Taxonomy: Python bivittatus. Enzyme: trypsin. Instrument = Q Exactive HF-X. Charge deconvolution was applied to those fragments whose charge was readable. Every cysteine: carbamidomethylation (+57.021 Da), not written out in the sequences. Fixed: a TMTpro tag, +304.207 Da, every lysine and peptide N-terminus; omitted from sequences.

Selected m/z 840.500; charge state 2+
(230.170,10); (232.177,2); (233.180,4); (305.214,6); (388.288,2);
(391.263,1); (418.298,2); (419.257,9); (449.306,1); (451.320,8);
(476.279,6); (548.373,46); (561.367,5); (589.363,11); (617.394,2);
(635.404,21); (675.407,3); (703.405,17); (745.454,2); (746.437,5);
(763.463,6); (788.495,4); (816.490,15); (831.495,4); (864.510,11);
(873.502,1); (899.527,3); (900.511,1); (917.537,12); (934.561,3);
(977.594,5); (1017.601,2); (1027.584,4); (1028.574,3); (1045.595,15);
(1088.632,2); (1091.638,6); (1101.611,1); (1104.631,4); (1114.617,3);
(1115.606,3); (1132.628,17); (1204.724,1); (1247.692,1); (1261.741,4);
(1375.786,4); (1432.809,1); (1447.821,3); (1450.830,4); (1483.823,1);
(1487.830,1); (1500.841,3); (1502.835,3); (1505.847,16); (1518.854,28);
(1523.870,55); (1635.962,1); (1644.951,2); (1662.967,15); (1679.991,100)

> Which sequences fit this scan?
NGLNLTQSPK (confidence 99%)

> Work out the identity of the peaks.
  451.32 y1
  548.37 y2
  635.40 y3
  763.46 y4
  864.51 y5
  977.59 y6
  1091.64 y7
  1204.72 y8
  1261.74 y9
  419.26 b1
  476.28 b2
  589.36 b3
  703.41 b4
  816.49 b5
  917.54 b6
  1045.60 b7
  1132.63 b8
  617.39 y3-H2O
  745.45 y4-H2O
  746.44 y4-NH3
  899.53 b6-H2O
  900.51 b6-NH3
  1027.58 b7-H2O
  1028.57 b7-NH3
  1114.62 b8-H2O
  1115.61 b8-NH3
  391.26 a1
  561.37 a3
  675.41 a4
  788.50 a5
  1017.60 a7
  1104.63 a8
  831.50 precursor-H2O^2
  1679.99 precursor
  305.21 tag ion

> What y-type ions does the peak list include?
y1, y2, y3, y4, y5, y6, y7, y8 and y9.

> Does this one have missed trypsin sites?
None.

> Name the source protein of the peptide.
Titin (TTN, A0A9F5I8Y1), residues 6514 to 6523.

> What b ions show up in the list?
b1, b2, b3, b4, b5, b6, b7 and b8.